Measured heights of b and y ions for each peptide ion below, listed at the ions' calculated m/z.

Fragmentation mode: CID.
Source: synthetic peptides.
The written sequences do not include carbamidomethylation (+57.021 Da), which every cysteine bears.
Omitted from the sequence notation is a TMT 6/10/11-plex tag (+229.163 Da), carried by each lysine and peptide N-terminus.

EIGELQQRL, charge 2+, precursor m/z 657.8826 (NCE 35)
{359.213, 100} b1
{416.262, 8} y3
{472.297, 58} b2
{529.318, 50} b3
{544.320, 50} y4
{592.335, 92} b8^2+
{771.445, 67} b5
{786.447, 8} y6
{843.468, 83} y7
{899.504, 75} b6
{956.552, 92} y8
{1027.562, 25} b7

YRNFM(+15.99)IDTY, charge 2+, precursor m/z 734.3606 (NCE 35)
{283.129, 1} y2
{479.244, 4} b5^2+
{535.786, 3} b6^2+
{549.335, 1} b2
{593.300, 100} b7^2+
{643.824, 18} b8^2+
{810.446, 1} b4
{957.481, 2} b5
{1070.565, 2} b6
{1185.592, 2} b7

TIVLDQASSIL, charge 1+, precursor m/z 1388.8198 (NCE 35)
{444.302, 11} b2
{543.370, 21} b3
{656.454, 19} b4
{771.481, 100} b5
{899.540, 45} b6
{945.525, 60} y9
{970.577, 58} b7
{1057.609, 44} b8
{1058.609, 8} y10
{1144.641, 34} b9
{1257.725, 35} b10

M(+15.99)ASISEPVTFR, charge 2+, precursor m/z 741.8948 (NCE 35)
{322.187, 2} y2
{374.703, 1} y6^2+
{377.206, 7} b1
{423.235, 5} y3
{448.243, 5} b2
{535.275, 5} b3
{619.356, 100} y5
{648.359, 7} b4
{735.391, 4} b5
{748.399, 5} y6
{835.431, 18} y7
{864.433, 50} b6
{948.515, 10} y8
{961.486, 2} b7
{1035.547, 19} y9
{1060.555, 7} b8
{1106.584, 27} y10
{1161.602, 3} b9
{1308.671, 3} b10

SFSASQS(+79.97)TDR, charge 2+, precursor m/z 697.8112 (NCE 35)
{290.146, 10} y2
{317.202, 27} b1
{343.629, 3} y5^2+
{391.194, 100} y3
{422.663, 2} y7^2+
{464.271, 31} b2
{466.179, 2} y8^2+
{539.714, 5} y9^2+
{551.303, 38} b3
{558.192, 20} y4
{622.340, 75} b4
{686.250, 5} y5
{709.372, 35} b5
{773.283, 26} y6
{837.430, 40} b6
{844.320, 22} y7
{931.352, 26} y8
{1004.429, 3} b7
{1078.420, 16} y9
{1105.476, 11} b8
{1220.503, 67} b9

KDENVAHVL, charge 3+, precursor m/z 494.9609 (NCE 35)
{231.170, 4} y2
{351.731, 7} b2^2+
{368.229, 4} y3
{439.266, 7} y4
{473.274, 2} b4^2+
{522.808, 7} b5^2+
{558.327, 93} b6^2+
{626.856, 100} b7^2+
{676.390, 9} b8^2+
{781.420, 2} y7

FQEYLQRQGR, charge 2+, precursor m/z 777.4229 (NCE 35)
{232.140, 3} y2
{360.199, 21} y3
{377.239, 25} b1
{460.757, 3} y7^2+
{505.297, 23} b2
{516.300, 8} y4
{525.278, 2} y8^2+
{589.307, 11} y9^2+
{597.827, 30} b7^2+
{634.340, 100} b3
{644.359, 10} y5
{661.856, 11} b8^2+
{690.367, 64} b9^2+
{757.443, 29} y6
{797.403, 28} b4
{910.487, 23} b5
{920.506, 41} y7
{1038.546, 23} b6
{1049.549, 8} y8
{1177.607, 13} y9
{1194.647, 20} b7
{1322.705, 8} b8
{1379.727, 25} b9

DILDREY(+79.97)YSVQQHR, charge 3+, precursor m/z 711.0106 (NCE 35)
{312.178, 10} y2
{345.197, 22} b1
{377.701, 1} y6^2+
{421.750, 22} b5^2+
{440.236, 10} y3
{458.281, 12} b2
{459.233, 4} y7^2+
{486.272, 12} b6^2+
{568.295, 20} y4
{571.365, 13} b3
{580.748, 2} y8^2+
{607.786, 18} b7^2+
{645.269, 4} y9^2+
{667.363, 20} y5
{686.392, 96} b4
{689.318, 100} b8^2+
{723.320, 74} y10^2+
{732.834, 10} b9^2+
{754.395, 15} y6
{780.833, 6} y11^2+
{782.368, 11} b10^2+
{837.375, 7} y12^2+
{842.493, 3} b5
{846.398, 25} b11^2+
{893.917, 32} y13^2+
{910.427, 34} b12^2+
{917.459, 11} y7
{971.536, 3} b6
{978.956, 17} b13^2+
{1160.488, 6} y8
{1214.566, 1} b7
{1289.531, 4} y9
{1377.629, 1} b8
{1563.729, 2} b10

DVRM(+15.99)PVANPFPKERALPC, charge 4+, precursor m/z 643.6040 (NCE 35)
{276.101, 5} y2
{300.687, 5} b3^2+
{345.197, 27} b1
{551.816, 5} y7^2+
{564.805, 5} b8^2+
{600.367, 9} b3
{616.324, 5} y5
{722.403, 100} y10^2+
{743.073, 73} y17^3+
{745.366, 14} y6
{766.105, 14} b16^3+
{814.943, 9} y12^2+
{913.003, 14} y14^2+

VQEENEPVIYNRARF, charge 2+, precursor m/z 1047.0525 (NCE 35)
{329.239, 5} b1
{393.224, 2} y3
{457.297, 10} b2
{549.326, 1} y4
{568.322, 3} y9^2+
{586.340, 20} b3
{663.369, 2} y5
{689.865, 3} y11^2+
{715.382, 23} b4
{754.386, 7} y12^2+
{826.432, 2} y6
{829.425, 20} b5
{850.944, 8} b12^2+
{882.937, 3} y14^2+
{886.462, 8} b13^2+
{939.516, 3} y7
{958.468, 69} b6
{964.513, 100} b14^2+
{1055.521, 3} b7
{1135.637, 40} y9
{1154.589, 13} b8
{1264.680, 3} y10
{1267.673, 13} b9
{1378.723, 12} y11
{1430.736, 6} b10
{1507.765, 5} y12
{1544.779, 3} b11
{1700.880, 3} b12
{1771.918, 2} b13